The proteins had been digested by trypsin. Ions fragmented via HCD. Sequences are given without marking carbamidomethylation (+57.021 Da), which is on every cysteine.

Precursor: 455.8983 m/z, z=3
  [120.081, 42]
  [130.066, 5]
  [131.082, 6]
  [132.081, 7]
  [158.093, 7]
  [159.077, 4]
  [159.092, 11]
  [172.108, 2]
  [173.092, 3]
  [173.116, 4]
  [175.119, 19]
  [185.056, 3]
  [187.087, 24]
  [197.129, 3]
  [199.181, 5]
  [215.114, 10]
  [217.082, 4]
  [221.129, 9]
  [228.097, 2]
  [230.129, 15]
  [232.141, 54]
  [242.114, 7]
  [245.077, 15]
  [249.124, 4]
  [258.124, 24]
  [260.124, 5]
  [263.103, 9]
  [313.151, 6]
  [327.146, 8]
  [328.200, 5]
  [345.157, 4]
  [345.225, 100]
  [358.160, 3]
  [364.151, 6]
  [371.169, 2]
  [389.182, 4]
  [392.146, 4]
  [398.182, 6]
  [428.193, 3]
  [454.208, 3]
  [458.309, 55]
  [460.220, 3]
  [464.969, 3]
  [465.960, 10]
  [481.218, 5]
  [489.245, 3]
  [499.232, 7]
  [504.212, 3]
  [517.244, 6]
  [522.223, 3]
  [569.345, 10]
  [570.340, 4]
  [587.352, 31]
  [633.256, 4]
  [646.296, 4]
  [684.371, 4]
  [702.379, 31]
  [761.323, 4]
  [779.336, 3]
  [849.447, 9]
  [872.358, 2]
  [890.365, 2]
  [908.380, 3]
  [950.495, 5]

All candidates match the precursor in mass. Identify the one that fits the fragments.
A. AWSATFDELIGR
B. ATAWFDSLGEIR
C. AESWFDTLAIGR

It is A, AWSATFDELIGR.

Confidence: confident, 99%
Matched peaks: 175.119 y1 | 232.141 y2 | 345.225 y3 | 173.116 y3²⁺ | 458.309 y4 | 587.352 y5 | 702.379 y6 | 849.447 y7 | 950.495 y8 | 258.124 b2 | 345.157 b3 | 517.244 b5 | 779.336 b7 | 908.380 b8 | 158.093 y1-NH3 | 215.114 y2-NH3 | 328.200 y3-NH3 | 569.345 y5-H2O | 684.371 y6-H2O | 327.146 b3-H2O | 398.182 b4-H2O | 499.232 b5-H2O | 646.296 b6-H2O | 761.323 b7-H2O | 890.365 b8-H2O | 230.129 a2 | 489.245 a5 | 131.082 internal-SA-CO | 159.077 internal-SA | 173.092 internal-AT | 217.082 internal-DE-CO | 221.129 internal-TF-CO | 242.114 internal-SAT-H2O | 245.077 internal-DE | 249.124 internal-TF | 260.124 internal-SAT | 263.103 internal-FD | 358.160 internal-DEL | 364.151 internal-TFD | 392.146 internal-FDE | 120.081 immonium F | 159.092 immonium W